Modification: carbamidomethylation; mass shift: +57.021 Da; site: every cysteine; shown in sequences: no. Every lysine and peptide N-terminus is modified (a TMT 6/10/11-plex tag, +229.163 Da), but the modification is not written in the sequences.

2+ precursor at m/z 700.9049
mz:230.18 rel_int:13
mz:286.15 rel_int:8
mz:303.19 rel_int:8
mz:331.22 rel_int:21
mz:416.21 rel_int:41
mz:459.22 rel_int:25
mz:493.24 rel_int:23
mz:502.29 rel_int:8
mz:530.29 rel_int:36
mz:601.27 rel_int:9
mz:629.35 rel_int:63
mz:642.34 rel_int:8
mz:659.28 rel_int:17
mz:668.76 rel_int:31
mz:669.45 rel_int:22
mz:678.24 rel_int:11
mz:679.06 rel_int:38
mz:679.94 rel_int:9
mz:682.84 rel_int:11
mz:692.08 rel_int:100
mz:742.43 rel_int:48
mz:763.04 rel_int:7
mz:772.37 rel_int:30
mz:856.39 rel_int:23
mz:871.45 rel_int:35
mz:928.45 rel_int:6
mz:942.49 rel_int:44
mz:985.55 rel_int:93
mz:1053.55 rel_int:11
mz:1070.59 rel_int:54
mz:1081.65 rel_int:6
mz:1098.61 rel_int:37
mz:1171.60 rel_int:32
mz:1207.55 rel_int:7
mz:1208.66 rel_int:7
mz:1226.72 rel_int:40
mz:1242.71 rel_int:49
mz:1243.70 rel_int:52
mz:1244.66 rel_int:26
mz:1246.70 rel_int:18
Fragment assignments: parent-H2O(2+) (692.08), b_7 (985.55), b_4 (629.35), y_9 (1070.59), b_5 (742.43), y_8 (942.49), y_3 (416.21), b_9 (1226.72), b_8 (1098.61), b_3 (530.29), y_7 (871.45), y_6 (772.37), b_2 (459.22), b_6 (856.39), b_1 (331.22), y_5 (659.28), y_9-NH3 (1053.55), a_4 (601.27), y_2 or a_1 (303.19), y_2-NH3 (286.15), y_5-NH3 (642.34), a_3 (502.29), b_8-NH3 (1081.65)
Rank 1: TQAVINEIQR
Match confidence: very strong, 99%
Chemical formula: C57[13C]4H106N17[15N]O19 | Precursor error: -2.4 ppm | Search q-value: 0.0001 | Neutral mass: 1399.795 Da | Cleavage: one end was not made by the enzyme

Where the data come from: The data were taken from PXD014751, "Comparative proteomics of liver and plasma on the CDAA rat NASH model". Organism(s): Rattus norvegicus. Experimental condition: strain: Han Wistar (RjHan:WI); time: 12 weeks on diet; diet: CDAA and CSAA animals mixed in one TMT plex. Enzyme used for proteolysis: trypsin. Recorded with CID fragmentation (instrument: Orbitrap Fusion Lumos). Fragment tolerance: 0.5 m/z.